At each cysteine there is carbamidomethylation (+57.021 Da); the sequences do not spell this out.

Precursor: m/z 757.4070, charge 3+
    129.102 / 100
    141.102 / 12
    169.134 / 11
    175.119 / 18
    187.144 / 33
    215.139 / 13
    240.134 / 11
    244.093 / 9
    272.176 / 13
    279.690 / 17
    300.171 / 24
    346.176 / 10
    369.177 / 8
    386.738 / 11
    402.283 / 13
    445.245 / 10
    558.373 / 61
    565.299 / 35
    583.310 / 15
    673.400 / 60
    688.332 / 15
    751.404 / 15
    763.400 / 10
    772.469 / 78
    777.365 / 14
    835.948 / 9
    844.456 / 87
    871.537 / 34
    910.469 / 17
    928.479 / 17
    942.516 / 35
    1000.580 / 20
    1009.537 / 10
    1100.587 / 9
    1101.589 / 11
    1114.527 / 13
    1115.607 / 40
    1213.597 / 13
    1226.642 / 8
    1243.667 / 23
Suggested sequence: EEKPVPTFVQDEVVDGVVKR
Conf.: confident
Alternatives: none
Calculated monoisotopic mass: 2269.1954 Da
Precursor error: +1.7 ppm
Explained intensity: 71%
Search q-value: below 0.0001
Source protein: Polyribonucleotide nucleotidyltransferase (pnp, A0AA86DXI2)
Protein positions: 669-688
Species: Sulfurospirillum multivorans
Observed mass: 2269.199 Da
Interpreted peaks:
    129.102 / 100 = unknown
    141.102 / 12 = unknown
    169.134 / 11 = unknown
    175.119 / 18 = y1
    187.144 / 33 = unknown
    215.139 / 13 = unknown
    240.134 / 11 = unknown
    244.093 / 9 = internal-QD
    272.176 / 13 = unknown
    279.690 / 17 = y5^2+
    300.171 / 24 = unknown
    346.176 / 10 = internal-PTF
    369.177 / 8 = b3-18
    386.738 / 11 = y7^2+
    402.283 / 13 = y3
    445.245 / 10 = internal-VPTF
    558.373 / 61 = y5
    565.299 / 35 = b5-18
    583.310 / 15 = b5
    673.400 / 60 = y6
    688.332 / 15 = internal-PTFVQD
    751.404 / 15 = prec-18^3+
    763.400 / 10 = b7-18
    772.469 / 78 = y7
    777.365 / 14 = unknown
    835.948 / 9 = y15-17^2+
    844.456 / 87 = y15^2+
    871.537 / 34 = y8
    910.469 / 17 = b8-18
    928.479 / 17 = b8
    942.516 / 35 = y17^2+
    1000.580 / 20 = y9
    1009.537 / 10 = b9-18
    1100.587 / 9 = unknown
    1101.589 / 11 = unknown
    1114.527 / 13 = unknown
    1115.607 / 40 = y10
    1213.597 / 13 = unknown
    1226.642 / 8 = y11-17
    1243.667 / 23 = y11

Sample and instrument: Species in the dataset: Sulfurospirillum multivorans and Sulfurospirillum cavolei NBRC 109482. Proteomics of Sulfurospirillum multivorans and Sulfurospirillum cavolei to study fermentative hydrogen production. Cells were grown on pyruvate alone (fermentation) or pyruvate with fumarate as electron acceptor (respiration), and their proteomes were compared to identify the hydrogenase and enzymes involved in fermentation. The sample: material: cells; extract: crude extract, short SDS gel cleanup. Digestion enzyme: trypsin. Instrument: Orbitrap Fusion (fragmentation by HCD).